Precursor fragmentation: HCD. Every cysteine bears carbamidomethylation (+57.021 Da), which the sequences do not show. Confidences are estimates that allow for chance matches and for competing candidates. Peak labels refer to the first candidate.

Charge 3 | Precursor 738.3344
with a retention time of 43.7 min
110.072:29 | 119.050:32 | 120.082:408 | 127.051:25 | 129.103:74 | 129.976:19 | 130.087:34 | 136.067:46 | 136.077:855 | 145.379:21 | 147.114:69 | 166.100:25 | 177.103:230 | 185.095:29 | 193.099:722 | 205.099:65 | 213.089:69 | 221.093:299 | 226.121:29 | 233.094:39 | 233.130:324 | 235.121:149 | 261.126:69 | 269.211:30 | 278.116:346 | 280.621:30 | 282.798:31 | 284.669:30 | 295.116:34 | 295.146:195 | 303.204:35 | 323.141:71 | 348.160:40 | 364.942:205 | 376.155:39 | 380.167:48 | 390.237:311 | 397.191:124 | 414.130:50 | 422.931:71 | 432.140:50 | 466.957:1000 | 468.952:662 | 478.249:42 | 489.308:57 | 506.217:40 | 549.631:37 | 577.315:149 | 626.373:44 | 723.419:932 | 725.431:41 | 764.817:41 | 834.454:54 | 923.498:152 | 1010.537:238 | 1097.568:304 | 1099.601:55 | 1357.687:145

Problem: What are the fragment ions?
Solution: 110.072 = immonium H, 120.082 = immonium F, 129.103 = y1-H2O, 130.087 = y1-NH3, 136.077 = immonium Y, 147.114 = y1, 177.103 = internal-GF-CO, 185.095 = internal-DP-CO, 193.099 = a2, 205.099 = internal-GF, 213.089 = internal-DP, 221.093 = b2, 233.130 = internal-PY-CO, 235.121 = internal-PH, 261.126 = internal-PY, 278.116 = b3, 303.204 = y3, 348.160 = internal-PYS, 376.155 = internal-DPY, 390.237 = y4, 489.308 = y5, 577.315 = internal-PHVSGV, 626.373 = y6, 723.419 = y7, 834.454 = y8-H2O, 923.498 = y9, 1010.537 = y10, 1097.568 = y11, 1357.687 = y13

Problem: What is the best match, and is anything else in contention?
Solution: {"GYGFGSGDDPYSSAEPHVSGVK": "almost certain, 99%"}

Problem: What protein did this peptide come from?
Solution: Transcription intermediary factor 1-beta (TRIM28, Q13263), residues 448 to 469.

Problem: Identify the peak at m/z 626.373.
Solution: mz=626.373; ion=y6; description=the last 6 residues (HVSGVK), charge 1+

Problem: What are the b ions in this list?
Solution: b2 and b3.

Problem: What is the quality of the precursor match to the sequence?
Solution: +4.7 ppm, based on a calculated m/z of 738.3309.